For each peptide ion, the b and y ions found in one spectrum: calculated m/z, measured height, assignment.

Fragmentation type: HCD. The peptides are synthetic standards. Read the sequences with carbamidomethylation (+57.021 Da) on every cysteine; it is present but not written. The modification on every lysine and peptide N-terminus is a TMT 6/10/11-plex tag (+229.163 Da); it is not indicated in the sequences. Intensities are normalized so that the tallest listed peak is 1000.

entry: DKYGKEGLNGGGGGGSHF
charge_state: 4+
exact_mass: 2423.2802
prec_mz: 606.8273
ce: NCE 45
peak_list:
- mz: 166.086
  intensity: 230
  ann: "y1"
- mz: 303.145
  intensity: 1000
  ann: "y2"
- mz: 345.197
  intensity: 930
  ann: "b1"
- mz: 351.731
  intensity: 210
  ann: "b2²⁺"
- mz: 390.177
  intensity: 100
  ann: "y3"
- mz: 427.271
  intensity: 160
  ann: "b5³⁺"
- mz: 433.263
  intensity: 100
  ann: "b3²⁺"
- mz: 447.199
  intensity: 60
  ann: "y4"
- mz: 470.285
  intensity: 360
  ann: "b6³⁺"
- mz: 489.292
  intensity: 480
  ann: "b7³⁺"
- mz: 526.987
  intensity: 410
  ann: "b8³⁺"
- mz: 561.242
  intensity: 60
  ann: "y6"
- mz: 565.001
  intensity: 670
  ann: "b9³⁺"
- mz: 584.008
  intensity: 430
  ann: "b10³⁺"
- mz: 603.015
  intensity: 460
  ann: "b11³⁺"
- mz: 622.023
  intensity: 600
  ann: "b12³⁺"
- mz: 641.030
  intensity: 680
  ann: "b13³⁺"
- mz: 660.037
  intensity: 800
  ann: "b14³⁺"
- mz: 679.044
  intensity: 480
  ann: "b15³⁺"
- mz: 702.455
  intensity: 70
  ann: "b2"
- mz: 704.924
  intensity: 210
  ann: "b6²⁺"
- mz: 732.306
  intensity: 80
  ann: "y9"
- mz: 733.435
  intensity: 170
  ann: "b7²⁺"
- mz: 789.977
  intensity: 110
  ann: "b8²⁺"
- mz: 846.998
  intensity: 190
  ann: "b9²⁺"
- mz: 875.509
  intensity: 110
  ann: "b10²⁺"
- mz: 904.019
  intensity: 70
  ann: "b11²⁺"
- mz: 961.041
  intensity: 140
  ann: "b13²⁺"

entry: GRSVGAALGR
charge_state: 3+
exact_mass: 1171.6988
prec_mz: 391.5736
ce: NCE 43
peak_list:
- mz: 175.119
  intensity: 1000
  ann: "y1"
- mz: 208.634
  intensity: 10
  ann: "y4²⁺"
- mz: 222.150
  intensity: 590
  ann: "b2²⁺"
- mz: 232.140
  intensity: 390
  ann: "y2"
- mz: 265.666
  intensity: 80
  ann: "b3²⁺"
- mz: 287.192
  intensity: 210
  ann: "b1"
- mz: 322.198
  intensity: 10
  ann: "y7²⁺"
- mz: 343.711
  intensity: 160
  ann: "b5²⁺"
- mz: 345.224
  intensity: 350
  ann: "y3"
- mz: 379.230
  intensity: 450
  ann: "b6²⁺"
- mz: 414.748
  intensity: 340
  ann: "b7²⁺"
- mz: 416.262
  intensity: 540
  ann: "y4"
- mz: 443.293
  intensity: 30
  ann: "b2"
- mz: 471.290
  intensity: 60
  ann: "b8²⁺"
- mz: 487.299
  intensity: 260
  ann: "y5"
- mz: 499.801
  intensity: 60
  ann: "b9²⁺"
- mz: 544.320
  intensity: 860
  ann: "y6"
- mz: 643.389
  intensity: 210
  ann: "y7"
- mz: 686.415
  intensity: 30
  ann: "b5"
- mz: 730.421
  intensity: 210
  ann: "y8"
- mz: 757.452
  intensity: 120
  ann: "b6"
- mz: 828.489
  intensity: 60
  ann: "b7"

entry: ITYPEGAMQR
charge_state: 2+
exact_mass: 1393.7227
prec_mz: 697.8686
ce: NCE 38
peak_list:
- mz: 175.119
  intensity: 1000
  ann: "y1"
- mz: 303.178
  intensity: 100
  ann: "y2"
- mz: 343.254
  intensity: 880
  ann: "b1"
- mz: 434.218
  intensity: 70
  ann: "y3"
- mz: 444.302
  intensity: 760
  ann: "b2"
- mz: 505.255
  intensity: 30
  ann: "y4"
- mz: 562.277
  intensity: 780
  ann: "y5"
- mz: 607.365
  intensity: 770
  ann: "b3"
- mz: 691.319
  intensity: 70
  ann: "y6"
- mz: 788.372
  intensity: 690
  ann: "y7"
- mz: 833.461
  intensity: 200
  ann: "b5"
- mz: 890.482
  intensity: 280
  ann: "b6"
- mz: 951.435
  intensity: 260
  ann: "y8"
- mz: 961.519
  intensity: 400
  ann: "b7"
- mz: 1052.483
  intensity: 690
  ann: "y9"
- mz: 1092.560
  intensity: 120
  ann: "b8"

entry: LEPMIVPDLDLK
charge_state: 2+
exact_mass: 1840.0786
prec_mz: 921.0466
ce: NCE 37
peak_list:
- mz: 343.254
  intensity: 430
  ann: "b1"
- mz: 376.276
  intensity: 310
  ann: "y1"
- mz: 465.279
  intensity: 10
  ann: "y6²⁺"
- mz: 472.297
  intensity: 1000
  ann: "b2"
- mz: 489.360
  intensity: 730
  ann: "y2"
- mz: 569.350
  intensity: 80
  ann: "b3"
- mz: 604.387
  intensity: 100
  ann: "y3"
- mz: 700.390
  intensity: 350
  ann: "b4"
- mz: 717.471
  intensity: 310
  ann: "y4"
- mz: 813.474
  intensity: 430
  ann: "b5"
- mz: 832.498
  intensity: 30
  ann: "y5"
- mz: 929.551
  intensity: 710
  ann: "y6"
- mz: 1028.619
  intensity: 160
  ann: "y7"
- mz: 1124.622
  intensity: 80
  ann: "b8"
- mz: 1141.703
  intensity: 50
  ann: "y8"
- mz: 1272.744
  intensity: 20
  ann: "y9"
- mz: 1352.733
  intensity: 80
  ann: "b10"
- mz: 1369.796
  intensity: 200
  ann: "y10"
- mz: 1465.817
  intensity: 10
  ann: "b11"
- mz: 1498.839
  intensity: 30
  ann: "y11"

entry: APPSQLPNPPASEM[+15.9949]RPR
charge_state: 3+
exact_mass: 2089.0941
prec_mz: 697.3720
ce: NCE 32
peak_list:
- mz: 175.119
  intensity: 130
  ann: "y1"
- mz: 272.172
  intensity: 174
  ann: "y2"
- mz: 288.158
  intensity: 174
  ann: "y4²⁺"
- mz: 301.207
  intensity: 696
  ann: "b1"
- mz: 398.260
  intensity: 87
  ann: "b2"
- mz: 528.766
  intensity: 696
  ann: "y9²⁺"
- mz: 582.345
  intensity: 130
  ann: "b4"
- mz: 634.314
  intensity: 609
  ann: "y11²⁺"
- mz: 690.856
  intensity: 43
  ann: "y12²⁺"
- mz: 710.403
  intensity: 1000
  ann: "b5"
- mz: 798.402
  intensity: 43
  ann: "y14²⁺"
- mz: 823.488
  intensity: 1000
  ann: "b6"
- mz: 846.928
  intensity: 43
  ann: "y15²⁺"
- mz: 895.454
  intensity: 870
  ann: "y16²⁺"
- mz: 909.972
  intensity: 87
  ann: "b15²⁺"
- mz: 959.473
  intensity: 174
  ann: "y8"
- mz: 1034.583
  intensity: 522
  ann: "b8"
- mz: 1056.526
  intensity: 174
  ann: "y9"
- mz: 1170.568
  intensity: 87
  ann: "y10"
- mz: 1267.621
  intensity: 130
  ann: "y11"

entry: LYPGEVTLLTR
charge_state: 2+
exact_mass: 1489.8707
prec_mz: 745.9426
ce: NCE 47
peak_list:
- mz: 175.119
  intensity: 580
  ann: "y1"
- mz: 276.167
  intensity: 130
  ann: "y2"
- mz: 343.254
  intensity: 1000
  ann: "b1"
- mz: 389.251
  intensity: 80
  ann: "y3"
- mz: 502.335
  intensity: 60
  ann: "y4"
- mz: 506.318
  intensity: 380
  ann: "b2"
- mz: 603.382
  intensity: 40
  ann: "y5"
- mz: 660.392
  intensity: 80
  ann: "b4"
- mz: 702.451
  intensity: 60
  ann: "y6"
- mz: 789.434
  intensity: 240
  ann: "b5"
- mz: 831.493
  intensity: 10
  ann: "y7"
- mz: 888.515
  intensity: 80
  ann: "y8"
- mz: 985.568
  intensity: 90
  ann: "y9"
- mz: 989.551
  intensity: 30
  ann: "b7"
- mz: 1148.631
  intensity: 20
  ann: "y10"